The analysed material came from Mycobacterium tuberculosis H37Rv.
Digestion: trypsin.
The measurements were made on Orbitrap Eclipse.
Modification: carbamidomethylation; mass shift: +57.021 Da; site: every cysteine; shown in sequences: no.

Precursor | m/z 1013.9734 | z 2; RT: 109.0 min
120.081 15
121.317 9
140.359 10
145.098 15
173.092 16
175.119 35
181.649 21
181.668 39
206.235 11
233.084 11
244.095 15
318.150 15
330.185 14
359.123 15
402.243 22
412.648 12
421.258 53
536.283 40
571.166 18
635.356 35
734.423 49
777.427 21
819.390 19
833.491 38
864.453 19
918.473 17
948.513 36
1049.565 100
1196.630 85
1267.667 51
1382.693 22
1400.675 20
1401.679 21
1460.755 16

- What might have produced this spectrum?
  1. TAAGDDNDAFTDVVVDFVR: very strong

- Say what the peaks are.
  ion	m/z
immonium F	120.081
a2	145.098
b2	173.092
y1	175.119
int. AGD	244.095
int. AGDD	359.123
y3	421.258
y4	536.283
y5	635.356
y6	734.423
y7	833.491
y8	948.513
y9	1049.565
y10	1196.630
y11	1267.667
y12	1382.693

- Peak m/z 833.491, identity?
  The annotation at m/z 833.491 is y7, which stands for the last 7 residues (VVVDFVR), charge 1+.